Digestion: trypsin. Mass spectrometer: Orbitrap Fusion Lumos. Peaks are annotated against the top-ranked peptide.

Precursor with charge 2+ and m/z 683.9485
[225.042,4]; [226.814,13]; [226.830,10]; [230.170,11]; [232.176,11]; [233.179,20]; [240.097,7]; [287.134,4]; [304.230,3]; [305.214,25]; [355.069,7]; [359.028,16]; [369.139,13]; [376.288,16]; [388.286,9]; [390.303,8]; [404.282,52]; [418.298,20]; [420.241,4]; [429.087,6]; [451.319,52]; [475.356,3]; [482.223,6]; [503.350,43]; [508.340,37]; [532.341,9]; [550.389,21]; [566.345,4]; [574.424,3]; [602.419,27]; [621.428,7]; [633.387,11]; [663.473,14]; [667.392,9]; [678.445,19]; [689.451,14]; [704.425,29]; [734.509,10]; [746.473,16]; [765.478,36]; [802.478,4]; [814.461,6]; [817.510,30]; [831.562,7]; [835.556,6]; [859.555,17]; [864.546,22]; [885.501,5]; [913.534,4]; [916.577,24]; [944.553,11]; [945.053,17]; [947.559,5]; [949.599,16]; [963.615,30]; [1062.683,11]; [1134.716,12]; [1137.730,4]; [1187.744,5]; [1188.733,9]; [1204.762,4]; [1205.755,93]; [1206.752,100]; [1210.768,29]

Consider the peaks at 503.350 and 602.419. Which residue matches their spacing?
Subtraction gives 99.069, which matches the residue mass of valine (V) (99.068).

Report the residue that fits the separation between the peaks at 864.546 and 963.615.
gap=99.069; residue=valine (V); residue mass=99.068

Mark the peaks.
305.214 tag ion
376.288 a1
404.282 b1
451.319 y1
475.356 a2
503.350 b2
508.340 y2
574.424 a3
602.419 b3
621.428 y3
678.445 y4
689.451 b4
746.473 b5
765.478 y5
831.562 a6
859.555 b6
864.546 y6
916.577 b7
963.615 y7

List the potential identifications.
[+304.2071]-VVVSGIGK[+304.2071] [0.99]
Likely co-fragmented peptide: [+304.2071]-INTAIVK[+304.2071], 2+, precursor 683.95. Ions: b2 532.341, y2 550.389, b3 633.387, y3 663.473, b4 704.425, y4 734.509, b5 817.510, y5 835.556, y6 949.599